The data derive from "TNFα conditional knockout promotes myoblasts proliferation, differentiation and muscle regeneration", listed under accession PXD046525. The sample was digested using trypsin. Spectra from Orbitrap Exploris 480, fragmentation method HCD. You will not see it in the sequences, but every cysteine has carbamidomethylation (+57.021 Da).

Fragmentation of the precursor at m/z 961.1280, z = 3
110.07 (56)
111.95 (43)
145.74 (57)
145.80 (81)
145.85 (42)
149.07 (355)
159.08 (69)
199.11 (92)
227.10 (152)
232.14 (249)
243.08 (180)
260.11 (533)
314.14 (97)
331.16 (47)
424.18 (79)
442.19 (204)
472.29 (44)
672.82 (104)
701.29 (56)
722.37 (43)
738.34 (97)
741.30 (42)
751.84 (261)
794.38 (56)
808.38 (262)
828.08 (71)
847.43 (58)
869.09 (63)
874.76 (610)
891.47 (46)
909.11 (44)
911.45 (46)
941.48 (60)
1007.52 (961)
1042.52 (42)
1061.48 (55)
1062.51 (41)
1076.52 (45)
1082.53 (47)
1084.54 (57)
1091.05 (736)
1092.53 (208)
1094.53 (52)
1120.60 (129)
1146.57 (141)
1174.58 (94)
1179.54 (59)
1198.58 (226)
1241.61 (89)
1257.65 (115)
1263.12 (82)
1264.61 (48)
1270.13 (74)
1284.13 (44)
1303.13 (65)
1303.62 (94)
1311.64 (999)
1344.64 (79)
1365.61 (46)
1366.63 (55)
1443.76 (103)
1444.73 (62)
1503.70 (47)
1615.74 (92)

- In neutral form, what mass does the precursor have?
  It comes to 2880.362 Da, via (m/z − 1.00728) × 3.

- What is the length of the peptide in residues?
  Length: 25 residues.

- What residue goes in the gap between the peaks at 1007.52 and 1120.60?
  Peak-to-peak difference 113.08; matches leucine or isoleucine (L/I), residue mass 113.08.

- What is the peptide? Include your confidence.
  1) MQPESQPSDTSHLWHIPISYVTDGR, 99%

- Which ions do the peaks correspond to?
  1311.64 = y23++; 1007.52 = y9; 1091.05 = y19++; 874.76 = y23+++; 260.11 = b2; 232.14 = y2; 1198.58 = y21++; 442.19 = internal QPES; 243.08 = b2-NH3; 227.10 = internal PE; 1146.57 = y20-NH3++; 1120.60 = y10; 1257.65 = y11; 1443.76 = y12; 314.14 = internal PES; 199.11 = internal PE-CO; 1263.12 = y22++; 1303.13 = y23-NH3++; 941.48 = y16++; 847.43 = y14++; 701.29 = b6; 110.07 = imm(H); 1366.63 = y24-H2O++; 1082.53 = y19-NH3++; 722.37 = y12++; 1042.52 = y18++